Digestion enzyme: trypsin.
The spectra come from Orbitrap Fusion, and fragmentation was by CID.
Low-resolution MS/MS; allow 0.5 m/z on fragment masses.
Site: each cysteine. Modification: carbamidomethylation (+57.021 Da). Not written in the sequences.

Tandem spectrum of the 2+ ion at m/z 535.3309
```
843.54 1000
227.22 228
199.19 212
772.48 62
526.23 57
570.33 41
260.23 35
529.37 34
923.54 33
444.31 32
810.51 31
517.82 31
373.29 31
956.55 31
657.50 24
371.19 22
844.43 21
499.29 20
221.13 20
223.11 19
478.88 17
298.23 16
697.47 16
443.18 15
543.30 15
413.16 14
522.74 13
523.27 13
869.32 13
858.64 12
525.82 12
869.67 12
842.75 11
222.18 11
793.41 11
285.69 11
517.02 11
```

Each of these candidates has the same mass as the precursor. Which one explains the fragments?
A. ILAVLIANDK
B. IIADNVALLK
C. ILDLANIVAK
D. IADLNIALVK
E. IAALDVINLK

Candidate B. Matching b and y ions: 7 for A, 15 for B, 6 for C, 7 for D and 6 for E.

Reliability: 0.99
Fragment assignments: {"y8": 843.54, "b2": 227.22, "a2": 199.19, "y7": 772.48, "y2": 260.23, "b9": 923.54, "y4": 444.31, "b8": 810.51, "y3": 373.29, "y9": 956.55, "y6": 657.50, "y8 13C": 844.43, "a5": 499.29}